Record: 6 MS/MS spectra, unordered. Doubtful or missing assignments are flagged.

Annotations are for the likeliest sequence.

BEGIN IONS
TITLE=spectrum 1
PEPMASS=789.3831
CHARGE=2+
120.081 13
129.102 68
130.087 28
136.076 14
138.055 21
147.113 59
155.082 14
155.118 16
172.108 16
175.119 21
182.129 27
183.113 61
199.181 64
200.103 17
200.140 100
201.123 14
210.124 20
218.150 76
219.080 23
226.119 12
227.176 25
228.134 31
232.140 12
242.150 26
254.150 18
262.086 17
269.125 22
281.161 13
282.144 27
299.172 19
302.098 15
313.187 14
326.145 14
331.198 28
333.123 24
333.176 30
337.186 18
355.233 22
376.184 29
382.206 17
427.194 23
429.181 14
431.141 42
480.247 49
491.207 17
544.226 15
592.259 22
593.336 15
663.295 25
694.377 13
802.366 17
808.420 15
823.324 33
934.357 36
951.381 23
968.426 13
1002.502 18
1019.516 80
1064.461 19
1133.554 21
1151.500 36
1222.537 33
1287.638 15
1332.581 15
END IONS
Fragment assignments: {"147.11": "y1 +K", "376.18": "y3 +ND", "491.21": "y4 +D", "592.26": "y5 +T", "663.30": "y6 +A", "823.32": "y7 +C(+57.02)", "951.38": "y8 +Q", "1064.46": "y9 +I", "1151.50": "y10 +S", "1222.54": "y11 +A", "227.18": "b2 +LL", "355.23": "b3 +Q", "129.10": "y1-H2O", "130.09": "y1-NH3", "934.36": "y8-NH3", "1332.58": "y12-H2O", "199.18": "a2", "313.19": "LQA internal", "333.12": "C(+57.02)AT internal"}
Leading candidate: LLQASIQC(+57.02)ATDNDK via the M+1 peak [fairly confident]

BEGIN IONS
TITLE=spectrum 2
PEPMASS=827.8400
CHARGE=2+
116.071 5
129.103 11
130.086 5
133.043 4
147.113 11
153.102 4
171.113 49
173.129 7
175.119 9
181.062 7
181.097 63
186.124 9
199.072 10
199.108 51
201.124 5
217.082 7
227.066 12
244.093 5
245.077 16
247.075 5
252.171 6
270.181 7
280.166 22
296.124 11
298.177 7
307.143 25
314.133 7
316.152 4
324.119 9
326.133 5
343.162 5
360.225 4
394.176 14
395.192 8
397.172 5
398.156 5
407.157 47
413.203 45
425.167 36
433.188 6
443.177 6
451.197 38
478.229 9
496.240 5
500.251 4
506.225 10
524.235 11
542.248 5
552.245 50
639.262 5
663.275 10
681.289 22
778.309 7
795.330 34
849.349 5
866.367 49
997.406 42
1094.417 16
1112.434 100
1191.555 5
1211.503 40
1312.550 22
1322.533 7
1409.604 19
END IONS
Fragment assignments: {"147.11": "y1 +K", "307.14": "y2 +C(+57.02)", "394.18": "y3 +S", "451.20": "y4 +G", "552.25": "y5 +T", "681.29": "y6 +E", "795.33": "y7 +N", "866.37": "y8 +A", "997.41": "y9 +M", "1112.43": "y10 +D", "1211.50": "y11 +V", "1312.55": "y12 +T", "1409.60": "y13 +P", "245.08": "b2 +ED", "443.18": "b4 +PT", "542.25": "b5 +V", "129.10": "y1-H2O", "130.09": "y1-NH3", "433.19": "y4-H2O", "663.28": "y6-H2O", "778.31": "y7-NH3", "1094.42": "y10-H2O", "227.07": "b2-H2O", "324.12": "b3-H2O", "425.17": "b4-H2O", "524.24": "b5-H2O", "639.26": "b6-H2O", "217.08": "a2", "314.13": "a3", "171.11": "PT-CO internal", "173.13": "TV-CO internal", "181.10": "PT-H2O internal", "199.11": "PT internal", "201.12": "TV internal", "244.09": "NE internal", "247.08": "DM internal", "280.17": "PTV-H2O internal", "298.18": "PTV internal", "316.15": "TVD internal", "413.20": "DPTV internal", "133.04": "C(cam) immonium"}
Leading candidate: EDPTVDMANETGSC(+57.02)K via the M+1 peak [confident]

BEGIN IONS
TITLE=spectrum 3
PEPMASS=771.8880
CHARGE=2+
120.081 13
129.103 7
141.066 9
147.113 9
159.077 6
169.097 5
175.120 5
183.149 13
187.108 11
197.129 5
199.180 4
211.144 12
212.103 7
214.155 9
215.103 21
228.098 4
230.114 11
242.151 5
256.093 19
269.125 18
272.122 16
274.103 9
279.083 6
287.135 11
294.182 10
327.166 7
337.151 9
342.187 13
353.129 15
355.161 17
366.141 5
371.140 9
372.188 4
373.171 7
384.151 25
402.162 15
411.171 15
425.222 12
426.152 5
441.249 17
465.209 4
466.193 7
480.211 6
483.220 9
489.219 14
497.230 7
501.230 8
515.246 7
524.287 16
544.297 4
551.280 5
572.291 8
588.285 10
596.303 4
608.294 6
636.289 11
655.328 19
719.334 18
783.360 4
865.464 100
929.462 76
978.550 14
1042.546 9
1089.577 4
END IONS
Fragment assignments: {"147.11": "y1 +K", "294.18": "y2 +F", "441.25": "y3 +F", "588.29": "y4 +M(+15.99)", "929.46": "y7 +PIM", "1042.55": "y8 +I", "215.10": "b2 +VD", "272.12": "b3 +G", "373.17": "b4 +T", "501.23": "b5 +Q", "129.10": "y1-H2O", "524.29": "y4-CH4SO", "655.33": "y5-CH4SO", "865.46": "y7-CH4SO", "978.55": "y8-CH4SO", "355.16": "b4-H2O", "483.22": "b5-H2O", "596.30": "b6-H2O", "187.11": "a2", "256.09": "DGT-H2O internal", "269.13": "GTQ-H2O internal", "274.10": "DGT internal", "287.14": "GTQ internal", "342.19": "PIM internal", "402.16": "DGTQ internal", "426.15": "MM(+15.99)F internal", "489.22": "PIMM(+15.99) internal", "636.29": "PIMM(+15.99)F internal", "783.36": "PIMM(+15.99)FF internal", "120.08": "F immonium"}
Leading candidate: VDGTQIPIMM(+15.99)FFK [tentative]; or VDGTQIPIM(+15.99)MFFK [tentative]
These differ only in where the modification sits.

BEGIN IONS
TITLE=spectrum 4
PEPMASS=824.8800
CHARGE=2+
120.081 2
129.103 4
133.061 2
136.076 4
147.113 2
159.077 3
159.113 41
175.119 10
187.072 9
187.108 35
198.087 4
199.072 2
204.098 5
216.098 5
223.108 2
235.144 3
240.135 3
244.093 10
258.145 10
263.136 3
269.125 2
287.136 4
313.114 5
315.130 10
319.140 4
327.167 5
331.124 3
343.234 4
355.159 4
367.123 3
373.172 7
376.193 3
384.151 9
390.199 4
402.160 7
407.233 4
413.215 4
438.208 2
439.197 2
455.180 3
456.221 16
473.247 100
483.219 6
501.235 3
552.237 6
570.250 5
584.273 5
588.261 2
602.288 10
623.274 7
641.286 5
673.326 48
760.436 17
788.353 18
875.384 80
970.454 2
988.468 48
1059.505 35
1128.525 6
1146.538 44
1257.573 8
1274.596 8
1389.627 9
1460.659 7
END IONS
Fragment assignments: {"175.12": "y1 +R", "376.19": "y4 +GGS", "473.25": "y5 +P", "602.29": "y6 +E", "673.33": "y7 +A", "788.35": "y8 +D", "875.38": "y9 +S", "988.47": "y10 +I", "1059.51": "y11 +A", "1146.54": "y12 +S", "1274.60": "y13 +Q", "1389.63": "y14 +D", "1460.66": "y15 +A", "187.11": "b2 +SV", "258.15": "b3 +A", "373.17": "b4 +D", "501.24": "b5 +Q", "588.26": "b6 +S", "456.22": "y5-NH3", "584.27": "y6-H2O", "970.45": "y10-H2O", "1128.53": "y12-H2O", "1257.57": "y13-NH3", "240.14": "b3-H2O", "355.16": "b4-H2O", "483.22": "b5-H2O", "570.25": "b6-H2O", "641.29": "b7-H2O", "159.11": "a2", "159.08": "SA internal", "187.07": "AD internal", "198.09": "QS-H2O internal", "216.10": "QS internal", "244.09": "DQ internal", "269.13": "QSA-H2O internal", "287.14": "QSA internal", "313.11": "DQS-H2O internal", "315.13": "ADQ internal", "331.12": "DQS internal", "402.16": "ADQS internal"}
Leading candidate: SVADQSAISDAEPGGSR via the M+2 peak [fairly confident]

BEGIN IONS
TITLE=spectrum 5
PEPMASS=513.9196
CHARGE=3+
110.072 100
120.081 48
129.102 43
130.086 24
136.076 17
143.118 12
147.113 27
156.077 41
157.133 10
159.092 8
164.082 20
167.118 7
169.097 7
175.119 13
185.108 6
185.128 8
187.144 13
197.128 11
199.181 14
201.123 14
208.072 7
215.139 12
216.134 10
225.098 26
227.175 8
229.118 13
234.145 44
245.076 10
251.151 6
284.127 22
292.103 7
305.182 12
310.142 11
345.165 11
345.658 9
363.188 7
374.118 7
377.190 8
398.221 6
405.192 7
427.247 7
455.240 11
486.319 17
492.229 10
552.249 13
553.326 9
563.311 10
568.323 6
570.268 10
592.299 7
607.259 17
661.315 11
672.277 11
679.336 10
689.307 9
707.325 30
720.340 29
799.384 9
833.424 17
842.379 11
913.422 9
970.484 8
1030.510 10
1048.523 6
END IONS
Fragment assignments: {"147.11": "y1 +K", "234.15": "y2 +S", "363.19": "y3 +E", "492.23": "y4 +E", "607.26": "y5 +D", "720.34": "y6 +L", "833.42": "y7 +L", "970.48": "y8 +H", "570.27": "b5", "707.33": "b6 +H", "1048.52": "b9 +LLD", "129.10": "y1-H2O", "130.09": "y1-NH3", "216.13": "y2-H2O", "292.10": "b3-H2O", "405.19": "b4-H2O", "345.17": "b6-H2O 2+", "345.66": "b6-NH3 2+", "1030.51": "b9-H2O", "225.10": "a2", "679.34": "a6", "199.18": "LL-CO internal", "201.12": "LD-CO internal", "227.18": "LL internal", "229.12": "LD internal", "245.08": "DE internal", "251.15": "HL internal", "374.12": "DEE internal", "398.22": "IFH internal", "455.24": "HGIF internal", "110.07": "H immonium", "120.08": "F immonium"}
Leading candidate: N(+0.98)HGIFHLLDEESK [confident]

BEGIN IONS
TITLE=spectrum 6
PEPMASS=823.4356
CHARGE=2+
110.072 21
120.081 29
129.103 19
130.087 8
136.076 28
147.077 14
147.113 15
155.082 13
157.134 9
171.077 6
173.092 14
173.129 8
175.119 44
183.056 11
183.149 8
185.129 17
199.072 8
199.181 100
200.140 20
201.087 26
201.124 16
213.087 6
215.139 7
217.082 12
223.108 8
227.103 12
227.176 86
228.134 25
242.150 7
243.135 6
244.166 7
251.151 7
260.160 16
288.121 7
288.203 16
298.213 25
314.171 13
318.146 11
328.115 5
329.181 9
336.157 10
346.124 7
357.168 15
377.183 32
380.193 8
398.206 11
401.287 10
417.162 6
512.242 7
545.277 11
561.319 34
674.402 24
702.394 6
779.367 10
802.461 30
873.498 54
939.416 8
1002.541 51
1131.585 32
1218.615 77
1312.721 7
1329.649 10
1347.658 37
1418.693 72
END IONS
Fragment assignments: {"175.12": "y1 +R", "288.20": "y2 +L", "401.29": "y3 +I", "561.32": "y4 +C(+57.02)", "674.40": "y5 +I", "802.46": "y6 +Q", "873.50": "y7 +A", "1002.54": "y8 +E", "1131.59": "y9 +E", "1218.62": "y10 +S", "1347.66": "y11 +E", "1418.69": "y12 +A", "227.18": "b2 +IL", "298.21": "b3 +A", "1329.65": "y11-H2O", "199.18": "a2", "157.13": "LA-CO internal", "173.09": "AE-CO internal", "185.13": "LA internal", "199.07": "ES-H2O internal", "201.09": "AE internal", "217.08": "ES internal", "242.15": "QI internal", "288.12": "AES internal", "314.17": "LAE internal", "328.12": "ESE-H2O internal", "346.12": "ESE internal", "417.16": "AESE internal"}
Leading candidate: ILAESEEAQIC(+57.02)ILR via the M+1 peak [confident]

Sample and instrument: The study covers Spodoptera frugiperda and Trichoplusia ni. Digestion protease: trypsin. Fragments with a clear isotope pattern were recalculated as singly charged ions.